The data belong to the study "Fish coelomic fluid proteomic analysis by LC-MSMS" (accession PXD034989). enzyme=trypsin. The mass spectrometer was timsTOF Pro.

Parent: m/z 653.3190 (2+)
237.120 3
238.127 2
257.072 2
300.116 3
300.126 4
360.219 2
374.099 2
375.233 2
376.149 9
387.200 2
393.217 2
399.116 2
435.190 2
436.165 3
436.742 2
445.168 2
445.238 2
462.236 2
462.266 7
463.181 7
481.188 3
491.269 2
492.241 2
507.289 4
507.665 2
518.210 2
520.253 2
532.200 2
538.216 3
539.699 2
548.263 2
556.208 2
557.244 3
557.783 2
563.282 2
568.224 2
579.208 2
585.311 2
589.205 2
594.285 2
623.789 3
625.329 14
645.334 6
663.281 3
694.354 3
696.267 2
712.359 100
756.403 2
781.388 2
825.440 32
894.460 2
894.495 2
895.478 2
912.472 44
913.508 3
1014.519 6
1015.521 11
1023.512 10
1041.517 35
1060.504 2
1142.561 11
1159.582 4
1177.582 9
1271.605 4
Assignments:
y3	375.233
y4	462.266
y5	625.329
y6	712.359
y7	825.440
y8	912.472
y9	1041.517
y10	1142.561
b4	481.188
y4-NH3	445.238
y6-H2O	694.354
y8-H2O	894.460
y9-H2O	1023.512
b3-H2O	376.149
b4-H2O	463.181
a2	237.120
Best match: YTESISYSSLR (confidence 99%)
Modifications: none | Elemental formula: C57H88N14O21 | Monoisotopic mass: 1304.6248 Da | Precursor mass error: -1.1 ppm | Backbone bonds with an ion: 8 of 10 | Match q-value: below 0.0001 | From protein: Protein disulfide-isomerase (pdia7, A0A8C2D5U3) | Protein positions: 219-229 | Order not fixed by the main ion series: S9-R11
Another precursor seems to contribute: KYTSAFTFNVK/2 at m/z 653.34, with y4 507.289, y9 1014.519, b9 1060.504, y10 1177.582